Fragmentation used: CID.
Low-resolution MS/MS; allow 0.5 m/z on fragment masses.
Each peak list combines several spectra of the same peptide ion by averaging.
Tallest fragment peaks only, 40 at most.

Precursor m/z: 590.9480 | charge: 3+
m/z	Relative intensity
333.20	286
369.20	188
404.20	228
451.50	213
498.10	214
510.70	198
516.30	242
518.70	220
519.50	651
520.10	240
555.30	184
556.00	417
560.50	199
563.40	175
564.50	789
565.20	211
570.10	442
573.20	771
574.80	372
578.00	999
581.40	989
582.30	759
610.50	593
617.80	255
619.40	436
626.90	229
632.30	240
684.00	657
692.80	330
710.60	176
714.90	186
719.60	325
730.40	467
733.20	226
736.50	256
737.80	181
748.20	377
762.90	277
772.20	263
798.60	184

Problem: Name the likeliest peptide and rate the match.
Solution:
#1 EVASFAQFGSDLDAGTR | 0.99

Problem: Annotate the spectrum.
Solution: 570.10 (b11^2); 619.40 (y12^2); 748.20 (b15^2); 692.80 (y13^2); 333.20 (y3); 772.20 (y15^2); 736.50 (y14^2); 617.80 (b12-H2O^2); 516.30 (b5-H2O); 520.10 (y10^2); 632.30 (y6); 626.90 (b12^2); 404.20 (y4); 733.20 (b7); 369.20 (b4-H2O)

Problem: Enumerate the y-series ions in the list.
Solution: y3, y4, y6, y10, y12, y13, y14 and y15.